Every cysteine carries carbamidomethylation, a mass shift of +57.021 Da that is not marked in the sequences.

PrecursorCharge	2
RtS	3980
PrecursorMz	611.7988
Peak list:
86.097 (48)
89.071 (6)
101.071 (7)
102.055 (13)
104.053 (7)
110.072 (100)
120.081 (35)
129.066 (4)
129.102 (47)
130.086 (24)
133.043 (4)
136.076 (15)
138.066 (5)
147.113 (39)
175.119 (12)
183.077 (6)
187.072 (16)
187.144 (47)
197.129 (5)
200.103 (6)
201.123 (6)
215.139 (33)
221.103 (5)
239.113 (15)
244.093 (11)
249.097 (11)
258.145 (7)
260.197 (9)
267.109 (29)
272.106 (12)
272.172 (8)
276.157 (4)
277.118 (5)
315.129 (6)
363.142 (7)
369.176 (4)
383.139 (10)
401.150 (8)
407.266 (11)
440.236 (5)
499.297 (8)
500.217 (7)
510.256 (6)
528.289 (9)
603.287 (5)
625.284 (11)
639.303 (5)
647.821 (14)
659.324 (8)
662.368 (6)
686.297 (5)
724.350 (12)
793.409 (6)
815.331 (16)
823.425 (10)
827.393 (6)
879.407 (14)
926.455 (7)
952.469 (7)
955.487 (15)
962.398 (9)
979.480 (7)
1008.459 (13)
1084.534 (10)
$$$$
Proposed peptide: TLEGYCGGIPR (99%)
Chemical formula: C52H83N15O17S | Error: +1.5 ppm | Order not fixed by the main ion series: T1-L2, G4-Y5, G7-I9
Peak assignments:
* 86.097 = imm(L/I)
* 102.055 = imm(E)
* 133.043 = imm(C(cam))
* 136.076 = imm(Y)
* 175.119 = y1
* 187.144 = a2
* 197.129 = b2-H2O
* 215.139 = b2
* 272.172 = y2
* 499.297 = y5
* 603.287 = parent-NH3 2+
* 659.324 = y6
* 879.407 = y8
* 1008.459 = y9

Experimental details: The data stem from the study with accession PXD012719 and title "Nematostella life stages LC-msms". This sample is of Nematostella vectensis origin. enzyme=trypsin. Setup: Q Exactive, HCD.